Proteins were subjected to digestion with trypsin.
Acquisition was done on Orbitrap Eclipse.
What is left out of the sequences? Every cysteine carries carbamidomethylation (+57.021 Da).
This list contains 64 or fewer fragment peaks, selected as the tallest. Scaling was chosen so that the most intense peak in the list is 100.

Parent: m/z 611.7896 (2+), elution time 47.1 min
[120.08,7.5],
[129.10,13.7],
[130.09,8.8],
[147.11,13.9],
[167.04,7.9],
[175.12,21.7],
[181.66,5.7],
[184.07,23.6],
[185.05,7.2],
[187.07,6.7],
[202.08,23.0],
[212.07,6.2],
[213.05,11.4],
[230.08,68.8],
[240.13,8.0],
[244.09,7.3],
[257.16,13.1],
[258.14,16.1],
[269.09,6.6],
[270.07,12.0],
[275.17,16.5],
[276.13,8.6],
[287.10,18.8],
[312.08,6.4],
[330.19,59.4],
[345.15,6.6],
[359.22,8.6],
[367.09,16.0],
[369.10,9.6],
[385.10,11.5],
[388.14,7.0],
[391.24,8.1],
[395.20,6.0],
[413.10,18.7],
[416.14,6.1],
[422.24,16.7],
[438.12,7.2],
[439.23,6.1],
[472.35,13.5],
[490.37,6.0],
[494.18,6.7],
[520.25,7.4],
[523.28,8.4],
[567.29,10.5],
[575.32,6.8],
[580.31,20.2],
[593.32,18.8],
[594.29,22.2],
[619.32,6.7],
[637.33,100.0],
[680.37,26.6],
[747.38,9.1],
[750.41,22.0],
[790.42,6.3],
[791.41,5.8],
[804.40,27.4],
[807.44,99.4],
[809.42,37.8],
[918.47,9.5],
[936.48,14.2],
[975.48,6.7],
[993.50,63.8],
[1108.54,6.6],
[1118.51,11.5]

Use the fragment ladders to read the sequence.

Given a precursor m/z of 611.7896 and a charge of 2+, the neutral mass equals 1221.565 Da.

Starting from water plus a proton (19.018), the y series reads from the C-terminus:
y1 147.11: +128.09 = K
y2 275.17: +128.06 = Q
y3 422.24: +147.07 = F
y4 523.28: +101.04 = T
y5 580.31: +57.03 = G
y6 637.33: +57.02 = G
y7 750.41: +113.08 = L/I
y8 807.44: +57.03 = G
y9 936.48: +129.04 = E
y10 993.50: +57.02 = G
y11 1108.54: +115.04 = D
Step from the final y ion to the whole peptide (MH+): 114.03 = N

b ions, from the N-terminus, starting at a proton (1.007):
b2 230.08: +229.07 = perhaps D + N (order unknown)
b3 287.10: +57.02 = G
b4 416.14: +129.04 = E

The matched sequence, NDGEGLGGTFQK, has a theoretical mass of 1221.563 Da. The mass differences alone cannot distinguish L from I.

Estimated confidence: high, 99%
Interpreted peaks: 120.08 immonium F; 129.10 y1-H2O; 130.09 y1-NH3; 147.11 y1; 187.07 GE internal; 202.08 a2; 212.07 b2-H2O; 213.05 b2-NH3; 230.08 b2; 244.09 GEG internal; 257.16 y2-H2O; 258.14 y2-NH3; 269.09 b3-H2O; 270.07 b3-NH3; 275.17 y2; 276.13 FQ internal; 287.10 b3; 388.14 a4; 416.14 b4; 422.24 y3; 523.28 y4; 580.31 y5; 619.32 y6-H2O; 637.33 y6; 750.41 y7; 790.42 y8-NH3; 807.44 y8; 918.47 y9-H2O; 936.48 y9; 975.48 y10-H2O; 993.50 y10; 1108.54 y11